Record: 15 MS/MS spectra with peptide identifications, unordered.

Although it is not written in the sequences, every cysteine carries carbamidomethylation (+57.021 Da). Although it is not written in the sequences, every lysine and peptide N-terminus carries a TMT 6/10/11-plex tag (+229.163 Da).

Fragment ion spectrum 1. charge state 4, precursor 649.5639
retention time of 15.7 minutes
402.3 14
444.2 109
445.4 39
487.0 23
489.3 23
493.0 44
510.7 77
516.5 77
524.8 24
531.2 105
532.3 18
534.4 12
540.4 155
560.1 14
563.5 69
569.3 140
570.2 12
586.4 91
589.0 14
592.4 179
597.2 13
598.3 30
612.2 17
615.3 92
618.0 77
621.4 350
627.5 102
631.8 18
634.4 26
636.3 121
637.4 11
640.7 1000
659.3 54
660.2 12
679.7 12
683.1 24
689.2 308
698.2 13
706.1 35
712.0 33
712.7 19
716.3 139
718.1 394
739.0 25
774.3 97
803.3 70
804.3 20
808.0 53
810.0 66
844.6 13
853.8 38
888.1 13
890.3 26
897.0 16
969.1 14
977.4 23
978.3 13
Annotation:
444.2,y4
531.2,y5 +S
659.3,y6 +Q
716.3,y7 +G
803.3,y8 +S
890.3,y9 +S
489.3,y10^2 +S
524.8,y11^2 +A
739.0,b12^2
810.0,b14^2 +AA
540.4,b14^3
569.3,b15^3 +S
627.5,b17^3 +SS
689.2,b19^3 +GQ
718.1,b20^3 +S
774.3,b13^2 or b22^3
445.4,y4+i
532.3,y5+i
660.2,y6+i
804.3,y8+i
Peptide: QHEGHGVAESNTAASSSGQSPATR, 0.90
Elemental formula: C101[13C]4H168N35[15N]O41

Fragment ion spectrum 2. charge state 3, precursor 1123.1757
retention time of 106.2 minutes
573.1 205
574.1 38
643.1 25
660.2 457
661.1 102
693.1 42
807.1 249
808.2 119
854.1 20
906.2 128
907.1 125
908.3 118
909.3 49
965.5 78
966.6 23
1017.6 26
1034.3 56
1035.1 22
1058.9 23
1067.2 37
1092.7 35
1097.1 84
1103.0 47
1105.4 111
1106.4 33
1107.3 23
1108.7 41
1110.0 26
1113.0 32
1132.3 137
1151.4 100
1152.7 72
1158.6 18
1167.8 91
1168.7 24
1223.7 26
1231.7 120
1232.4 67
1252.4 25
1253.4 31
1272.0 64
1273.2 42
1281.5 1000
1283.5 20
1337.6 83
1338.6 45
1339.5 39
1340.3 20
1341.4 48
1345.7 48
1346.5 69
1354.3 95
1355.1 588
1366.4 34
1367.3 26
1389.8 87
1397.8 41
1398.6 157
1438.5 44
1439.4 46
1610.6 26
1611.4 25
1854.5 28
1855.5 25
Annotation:
573.1,y5
660.2,y6 +S
807.1,y7 +F
906.2,y8 +V
1034.3,y9 +Q
1105.4,y10 +A
1252.4,y11 +F
1366.4,y12 +N
693.1,b4
1151.4,b8
1337.6,b9 +W
1438.5,b10 +T
1610.6,b12 +GD
1132.3,b17^2
1167.8,b18^2 +A
1231.7,b19^2 +Q
1281.5,b20^2 +V
1354.3,b21^2 +F
1398.6,b22^2 +S
643.1,y6-NH3
1272.0,b20-H2O^2
1345.7,b21-H2O^2
574.1,y5+i
661.1,y6+i
808.2,y7+i
1106.4,y10+i
1338.6,b9+i
1367.3,y12+i
1439.4,b10+i
Peptide: TYAQSQGWWTGDDEFNFAQVFSPADDR, 0.99
Elemental formula: C149[13C]4H208N37[15N]O49

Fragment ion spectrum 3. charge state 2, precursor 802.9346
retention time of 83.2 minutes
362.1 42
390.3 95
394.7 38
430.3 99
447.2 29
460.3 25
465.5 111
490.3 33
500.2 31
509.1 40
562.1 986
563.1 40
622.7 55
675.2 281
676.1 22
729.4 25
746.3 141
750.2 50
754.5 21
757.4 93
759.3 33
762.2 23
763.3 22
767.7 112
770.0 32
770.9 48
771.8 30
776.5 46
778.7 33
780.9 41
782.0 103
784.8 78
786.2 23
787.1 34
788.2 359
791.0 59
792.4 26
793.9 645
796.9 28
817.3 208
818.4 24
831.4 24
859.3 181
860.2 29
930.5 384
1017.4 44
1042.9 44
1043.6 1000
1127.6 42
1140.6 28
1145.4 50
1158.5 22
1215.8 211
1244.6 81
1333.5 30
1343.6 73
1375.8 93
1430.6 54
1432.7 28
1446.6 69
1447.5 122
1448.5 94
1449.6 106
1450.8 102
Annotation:
460.3,y4
746.3,y7 +ASQ
817.3,y8 +A
930.5,y9 +L
465.5,y9^2
1043.6,y10 +L
1158.5,y11 +D
1215.8,y12 +G
390.3,b1 +C
447.2,b2 +G
562.1,b3 +D
788.2,b5 +LL
859.3,b6 +A
1017.4,b8 +AS
1145.4,b9 +Q
1244.6,b10 +V
1343.6,b11 +V
1430.6,b12 +S
729.4,y7-NH3
1140.6,y11-H2O
1127.6,b9-H2O
362.1,a1
831.4,a6
675.2,b4 or y6
793.9,precursor-H2O^2
563.1,b3+i
818.4,y8+i
860.2,b6+i
Peptide: CGDLLAASQVVSR, 0.99
Elemental formula: C64[13C]4H118N19[15N]O22S

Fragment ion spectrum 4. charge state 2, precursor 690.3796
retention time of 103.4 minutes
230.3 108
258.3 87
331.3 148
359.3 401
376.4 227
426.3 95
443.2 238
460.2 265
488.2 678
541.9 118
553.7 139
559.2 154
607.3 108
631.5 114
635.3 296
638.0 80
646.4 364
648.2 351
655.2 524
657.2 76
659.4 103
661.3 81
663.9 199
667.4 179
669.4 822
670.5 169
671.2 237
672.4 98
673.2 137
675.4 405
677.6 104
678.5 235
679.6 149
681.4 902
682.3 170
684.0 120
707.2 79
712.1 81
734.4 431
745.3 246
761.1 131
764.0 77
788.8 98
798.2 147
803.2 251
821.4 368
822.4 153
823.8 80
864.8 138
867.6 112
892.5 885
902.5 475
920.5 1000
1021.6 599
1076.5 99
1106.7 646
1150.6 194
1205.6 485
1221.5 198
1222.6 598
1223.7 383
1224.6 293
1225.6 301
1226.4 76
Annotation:
559.2,y4
646.4,y5 +S
745.3,y6 +V
892.5,y7 +F
1021.6,y8 +E
359.3,b1 +E
488.2,b2 +E
635.3,b3 +F
734.4,b4 +V
821.4,b5 +S
920.5,b6 +V
1106.7,b7 +W
1205.6,b8 +V
443.2,y3-NH3
902.5,b6-H2O
331.3,a1
607.3,a3
460.2,y3 or a2
681.4,precursor-H2O^2
822.4,b5+i
Peptide: EEFVSVWVR, 0.99
Elemental formula: C62[13C]4H99N14[15N]O17

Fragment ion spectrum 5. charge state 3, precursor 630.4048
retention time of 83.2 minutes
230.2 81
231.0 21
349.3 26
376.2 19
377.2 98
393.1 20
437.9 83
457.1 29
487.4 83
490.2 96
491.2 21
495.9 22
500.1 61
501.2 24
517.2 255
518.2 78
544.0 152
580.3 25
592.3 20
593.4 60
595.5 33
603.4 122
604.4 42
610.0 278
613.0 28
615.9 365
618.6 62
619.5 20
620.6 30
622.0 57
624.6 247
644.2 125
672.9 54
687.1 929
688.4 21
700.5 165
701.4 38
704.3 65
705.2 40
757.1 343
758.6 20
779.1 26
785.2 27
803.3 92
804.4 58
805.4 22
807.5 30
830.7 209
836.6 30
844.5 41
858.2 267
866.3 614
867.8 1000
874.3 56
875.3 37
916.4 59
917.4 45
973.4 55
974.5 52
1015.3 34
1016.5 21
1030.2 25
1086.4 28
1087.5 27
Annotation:
517.2,y5
874.3,y6 +K
437.9,y6^2
487.4,y7^2 +V
544.0,y8^2 +L
593.4,y9^2 +V
644.2,y10^2 +T
700.5,y11^2 +L
757.1,y12^2 +L
377.2,b1 +F
490.2,b2 +L
603.4,b3 +L
704.3,b4 +T
803.3,b5 +V
916.4,b6 +L
687.1,b8^2 +VK
779.1,b10^2 +PS
807.5,b11^2 +G
858.2,b12^2 +T
349.3,a1
624.6,precursor-H2O^3
491.2,b2+i
518.2,y5+i
604.4,b3+i
804.4,b5+i
875.3,y6+i
Peptide: FLLTVLVKPSGTR, 0.99
Elemental formula: C83[13C]8H155N19[15N]2O21

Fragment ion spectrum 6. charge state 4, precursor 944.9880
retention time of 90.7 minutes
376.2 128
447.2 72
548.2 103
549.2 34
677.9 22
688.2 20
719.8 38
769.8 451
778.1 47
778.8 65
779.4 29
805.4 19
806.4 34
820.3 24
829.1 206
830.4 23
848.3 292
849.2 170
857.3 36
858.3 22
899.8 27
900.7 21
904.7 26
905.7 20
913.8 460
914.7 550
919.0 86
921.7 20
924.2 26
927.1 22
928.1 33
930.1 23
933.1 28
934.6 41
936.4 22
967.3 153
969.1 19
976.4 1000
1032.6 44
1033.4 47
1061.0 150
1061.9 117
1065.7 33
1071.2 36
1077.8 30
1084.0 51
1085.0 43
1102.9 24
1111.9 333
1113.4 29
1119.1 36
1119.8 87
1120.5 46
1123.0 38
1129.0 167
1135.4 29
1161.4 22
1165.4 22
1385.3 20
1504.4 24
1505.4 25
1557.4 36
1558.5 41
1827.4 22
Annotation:
376.2,y1 +K
447.2,y2 +A
548.2,y3 +T
976.4,y17^2
1032.6,y18^2 +L
1061.0,y19^2 +G
1111.9,y20^2 +T
688.2,b4
829.1,b13^2
913.8,b15^2 +GL
1084.0,b19^2
1119.8,b20^2 +A
967.3,y17-H2O^2 or y17-NH3^2
549.2,y3+i
Peptide: VCAQPDLVNETVTGLPDGAAPTGTEYETLTAK, 0.90
Elemental formula: C158[13C]8H268N38[15N]2O57S

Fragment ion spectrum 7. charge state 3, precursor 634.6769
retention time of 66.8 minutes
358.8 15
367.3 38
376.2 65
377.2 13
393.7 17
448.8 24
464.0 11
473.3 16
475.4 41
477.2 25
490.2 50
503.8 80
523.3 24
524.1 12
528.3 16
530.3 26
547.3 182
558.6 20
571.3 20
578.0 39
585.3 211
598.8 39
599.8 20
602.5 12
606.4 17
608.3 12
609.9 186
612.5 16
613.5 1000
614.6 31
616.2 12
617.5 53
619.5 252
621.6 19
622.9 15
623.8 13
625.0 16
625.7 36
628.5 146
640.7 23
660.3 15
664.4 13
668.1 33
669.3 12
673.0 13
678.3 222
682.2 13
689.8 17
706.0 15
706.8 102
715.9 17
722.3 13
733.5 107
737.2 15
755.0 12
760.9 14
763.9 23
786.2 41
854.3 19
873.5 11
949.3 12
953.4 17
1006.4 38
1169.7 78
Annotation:
376.2,y1 +K
490.2,y2 +N
547.3,y3 +G
733.5,y4 +W
367.3,y4^2
448.8,y5^2 +Y
477.2,y6^2 +G
558.6,y7^2 +Y
786.2,b6
475.4,b7^2 +Y
1006.4,b8 +G
503.8,b8^2
1169.7,b9 +Y
585.3,b9^2
678.3,b10^2 +W
706.8,b11^2 +G
763.9,b12^2 +N
530.3,y3-NH3
628.5,precursor-H2O^3
377.2,y1+i
Peptide: STPTGLYGYWGNK, 0.99
Elemental formula: C83[13C]8H134N18[15N]2O24

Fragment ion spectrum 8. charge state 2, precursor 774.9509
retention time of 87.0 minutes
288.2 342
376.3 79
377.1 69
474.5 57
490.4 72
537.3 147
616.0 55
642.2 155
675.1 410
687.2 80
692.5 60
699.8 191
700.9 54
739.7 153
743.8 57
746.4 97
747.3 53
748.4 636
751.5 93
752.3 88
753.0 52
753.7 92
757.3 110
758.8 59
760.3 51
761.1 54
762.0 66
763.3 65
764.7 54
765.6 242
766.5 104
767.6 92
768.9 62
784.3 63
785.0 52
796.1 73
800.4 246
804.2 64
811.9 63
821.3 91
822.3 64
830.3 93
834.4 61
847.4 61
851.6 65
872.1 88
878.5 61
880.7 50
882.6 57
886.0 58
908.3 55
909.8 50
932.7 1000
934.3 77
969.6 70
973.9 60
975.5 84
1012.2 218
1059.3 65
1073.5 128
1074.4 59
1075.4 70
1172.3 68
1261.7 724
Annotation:
288.2,y2 +LR
490.4,b2 +FL
932.7,b6
1261.7,b9 +TLD
Peptide: FLSNLQTLDLR, 0.90
Elemental formula: C67[13C]4H118N17[15N]O20

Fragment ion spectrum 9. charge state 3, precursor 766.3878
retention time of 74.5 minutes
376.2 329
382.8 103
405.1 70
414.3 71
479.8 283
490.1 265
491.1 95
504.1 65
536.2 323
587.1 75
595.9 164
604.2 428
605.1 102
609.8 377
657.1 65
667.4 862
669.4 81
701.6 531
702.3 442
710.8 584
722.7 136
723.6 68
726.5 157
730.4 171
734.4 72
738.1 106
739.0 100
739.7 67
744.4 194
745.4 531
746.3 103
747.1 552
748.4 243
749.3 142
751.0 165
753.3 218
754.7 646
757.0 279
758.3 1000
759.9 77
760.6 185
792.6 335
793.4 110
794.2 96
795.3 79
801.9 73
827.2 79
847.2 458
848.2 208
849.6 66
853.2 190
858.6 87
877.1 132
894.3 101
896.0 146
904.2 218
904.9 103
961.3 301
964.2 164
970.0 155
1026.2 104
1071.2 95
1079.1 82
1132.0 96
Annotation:
376.2,y1 +K
490.1,y2 +N
604.2,y3 +N
382.8,y4^2 +C
964.2,y6 +SI
792.6,y11^2
827.2,b5
414.3,b5^2
479.8,b6^2 +M
536.2,b7^2 +L
609.8,b8^2 +F
667.4,b9^2 +D
710.8,b10^2 +S
847.2,b12^2 +IC
904.2,b13^2 +N
961.3,b14^2 +N
587.1,y3-NH3
758.3,b11-H2O^2
760.6,precursor-H2O^3
491.1,y2+i
605.1,y3+i
Peptide: MHESLMLFDSICNNK, 0.99
Elemental formula: C93[13C]8H163N23[15N]2O29S3

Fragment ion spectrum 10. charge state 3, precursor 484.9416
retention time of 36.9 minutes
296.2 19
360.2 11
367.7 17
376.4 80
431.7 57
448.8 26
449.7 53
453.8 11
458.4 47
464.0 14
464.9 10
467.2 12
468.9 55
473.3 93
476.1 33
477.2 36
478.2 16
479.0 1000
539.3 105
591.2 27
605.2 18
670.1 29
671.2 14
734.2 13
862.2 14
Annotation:
477.2,y2 +TK
591.2,y3 +N
476.1,b2 +FV
431.7,b5^2 +EEQ
539.3,b7^2 +NT
479.0,precursor-H2O^3
Peptide: FVEEQNTK, 0.99
Elemental formula: C59[13C]8H107N13[15N]2O20

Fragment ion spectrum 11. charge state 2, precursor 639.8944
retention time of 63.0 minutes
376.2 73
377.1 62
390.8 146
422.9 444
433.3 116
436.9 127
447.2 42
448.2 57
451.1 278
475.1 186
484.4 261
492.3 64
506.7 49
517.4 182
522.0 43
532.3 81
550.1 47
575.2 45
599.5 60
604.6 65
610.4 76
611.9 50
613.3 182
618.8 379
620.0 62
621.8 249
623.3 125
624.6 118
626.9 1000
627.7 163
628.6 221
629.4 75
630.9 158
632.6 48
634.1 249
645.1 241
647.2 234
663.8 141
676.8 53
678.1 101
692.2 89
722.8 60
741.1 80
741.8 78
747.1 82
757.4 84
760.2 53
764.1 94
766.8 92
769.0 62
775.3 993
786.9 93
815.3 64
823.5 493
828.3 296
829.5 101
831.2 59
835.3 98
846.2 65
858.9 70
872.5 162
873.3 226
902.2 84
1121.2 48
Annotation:
376.2,y1 +K
433.3,y2 +G
532.3,y3 +V
448.2,b2 +FA
630.9,precursor-H2O^2
Peptide: FAADLVGK, 0.90
Elemental formula: C54[13C]8H101N11[15N]2O15

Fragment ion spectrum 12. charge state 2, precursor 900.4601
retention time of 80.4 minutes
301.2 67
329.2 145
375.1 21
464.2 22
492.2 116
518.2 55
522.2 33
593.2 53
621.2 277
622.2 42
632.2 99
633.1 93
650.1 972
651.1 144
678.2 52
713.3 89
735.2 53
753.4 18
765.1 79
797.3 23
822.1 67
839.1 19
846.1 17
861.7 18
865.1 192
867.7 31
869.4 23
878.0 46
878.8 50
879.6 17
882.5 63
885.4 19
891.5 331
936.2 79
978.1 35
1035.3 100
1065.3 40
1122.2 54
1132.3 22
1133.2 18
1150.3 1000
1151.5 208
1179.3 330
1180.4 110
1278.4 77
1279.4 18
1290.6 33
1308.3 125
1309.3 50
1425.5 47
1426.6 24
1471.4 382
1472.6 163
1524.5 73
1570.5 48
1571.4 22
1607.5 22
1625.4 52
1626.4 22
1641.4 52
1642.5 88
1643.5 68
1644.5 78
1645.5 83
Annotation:
375.1,y3 +VTR
522.2,y4 +F
650.1,y5 +Q
765.1,y6 +D
978.1,y8 +NV
1065.3,y9 +S
1179.3,y11 +GG
1308.3,y12 +E
1471.4,y13 +Y
329.2,b1 +V
492.2,b2 +Y
621.2,b3 +E
678.2,b4 +G
735.2,b5 +G
822.1,b6 +S
936.2,b7 +N
1035.3,b8 +V
1150.3,b9 +D
1278.4,b10 +Q
1425.5,b11 +F
1524.5,b12 +V
1625.4,b13 +T
632.2,y5-H2O
1290.6,y12-H2O
1132.3,b9-H2O
1607.5,b13-H2O
464.2,a2
593.2,a3
891.5,precursor-H2O^2
622.2,b3+i
651.1,y5+i
1151.5,b9+i
1180.4,y11+i
1279.4,b10+i
1309.3,y12+i
1426.6,b11+i
1472.6,y13+i
1626.4,b13+i
Peptide: VYEGGSNVDQFVTR, 0.99
Elemental formula: C76[13C]4H123N20[15N]O26

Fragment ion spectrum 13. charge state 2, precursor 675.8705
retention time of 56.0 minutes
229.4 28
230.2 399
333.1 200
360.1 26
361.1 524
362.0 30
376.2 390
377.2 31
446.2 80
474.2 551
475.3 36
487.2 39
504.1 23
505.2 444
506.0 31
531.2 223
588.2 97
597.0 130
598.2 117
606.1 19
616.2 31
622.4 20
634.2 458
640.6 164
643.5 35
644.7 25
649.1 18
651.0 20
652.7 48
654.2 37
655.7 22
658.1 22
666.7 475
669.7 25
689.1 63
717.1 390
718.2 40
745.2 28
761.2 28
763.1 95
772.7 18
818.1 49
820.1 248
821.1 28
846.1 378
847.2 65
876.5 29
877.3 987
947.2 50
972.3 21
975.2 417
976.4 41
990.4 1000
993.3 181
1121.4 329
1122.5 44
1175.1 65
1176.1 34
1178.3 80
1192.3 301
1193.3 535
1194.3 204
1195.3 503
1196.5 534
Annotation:
376.2,y1 +K
505.2,y2 +E
634.2,y3 +E
763.1,y4 +E
820.1,y5 +G
877.3,y6 +G
990.4,y7 +L
361.1,b1 +M
474.2,b2 +L
531.2,b3 +G
588.2,b4 +G
717.1,b5 +E
975.2,b7 +EE
487.2,y2-H2O
616.2,y3-H2O
745.2,y4-H2O
972.3,y7-H2O
333.1,a1
446.2,a2
666.7,precursor-H2O^2
362.0,b1+i
377.2,y1+i
475.3,b2+i
506.0,y2+i
718.2,b5+i
821.1,y5+i
Peptide: MLGGEEEK, 0.99
Elemental formula: C52[13C]8H101N11[15N]2O19S

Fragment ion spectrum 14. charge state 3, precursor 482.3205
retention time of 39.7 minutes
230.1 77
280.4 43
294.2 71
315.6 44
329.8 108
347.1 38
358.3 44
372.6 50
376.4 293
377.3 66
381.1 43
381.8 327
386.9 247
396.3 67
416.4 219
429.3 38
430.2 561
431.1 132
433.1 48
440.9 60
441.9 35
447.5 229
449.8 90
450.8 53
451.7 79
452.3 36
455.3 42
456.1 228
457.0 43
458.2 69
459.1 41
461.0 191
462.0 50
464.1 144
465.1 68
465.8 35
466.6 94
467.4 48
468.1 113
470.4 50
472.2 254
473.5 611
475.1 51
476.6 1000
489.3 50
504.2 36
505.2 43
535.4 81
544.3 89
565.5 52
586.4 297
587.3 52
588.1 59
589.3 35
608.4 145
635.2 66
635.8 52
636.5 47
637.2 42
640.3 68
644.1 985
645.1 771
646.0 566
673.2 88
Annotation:
376.4,y1 +K
489.3,y2 +L
586.4,y3 +P
673.2,y4 +S
329.8,b2^2 +KA
386.9,b3^2 +N
535.4,b6^2 +SPL
430.2,b4^2 or y6^2
476.6,precursor-H2O^3
377.3,y1+i
Peptide: KANSPLK, 0.98
Elemental formula: C57[13C]12H120N13[15N]3O16

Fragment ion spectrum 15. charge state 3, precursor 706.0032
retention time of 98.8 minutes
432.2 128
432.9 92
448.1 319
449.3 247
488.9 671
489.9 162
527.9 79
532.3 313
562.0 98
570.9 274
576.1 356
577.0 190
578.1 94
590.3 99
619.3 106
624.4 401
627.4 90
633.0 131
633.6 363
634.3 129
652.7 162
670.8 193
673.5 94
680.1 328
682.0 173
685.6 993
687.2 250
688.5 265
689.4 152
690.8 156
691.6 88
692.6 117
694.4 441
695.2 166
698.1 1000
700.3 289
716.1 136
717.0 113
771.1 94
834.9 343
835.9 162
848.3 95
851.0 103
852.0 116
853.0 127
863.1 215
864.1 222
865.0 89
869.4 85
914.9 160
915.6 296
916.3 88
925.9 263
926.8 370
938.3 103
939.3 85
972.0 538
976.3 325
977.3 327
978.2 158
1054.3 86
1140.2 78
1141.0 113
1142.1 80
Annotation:
448.1,y3 +CLR
576.1,y4 +Q
851.0,y6 +FQ
938.3,y7 +S
1140.2,y9 +SD
570.9,y9^2
627.4,y10^2 +I
716.1,b4
863.1,b5 +F
976.3,b6 +I
532.3,b7^2 +S
633.6,b9^2 +DS
834.9,b12^2 +FQQ
914.9,b13^2 +C
687.2,y5-NH3
698.1,b4-H2O or b10-H2O^2
Peptide: NDQEFISDSFQQCLR, 0.99
Elemental formula: C87[13C]4H139N24[15N]O31S

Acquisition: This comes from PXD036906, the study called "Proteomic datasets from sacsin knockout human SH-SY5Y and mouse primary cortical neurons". This one is from Mus musculus. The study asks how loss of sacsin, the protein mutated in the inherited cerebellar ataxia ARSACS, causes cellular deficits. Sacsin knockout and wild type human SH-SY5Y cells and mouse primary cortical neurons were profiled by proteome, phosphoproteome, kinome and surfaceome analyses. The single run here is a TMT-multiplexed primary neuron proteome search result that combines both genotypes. The proteins underwent trypsin digestion. Precursors were fragmented using CID. The fragment scans are low resolution (about ±0.5 m/z).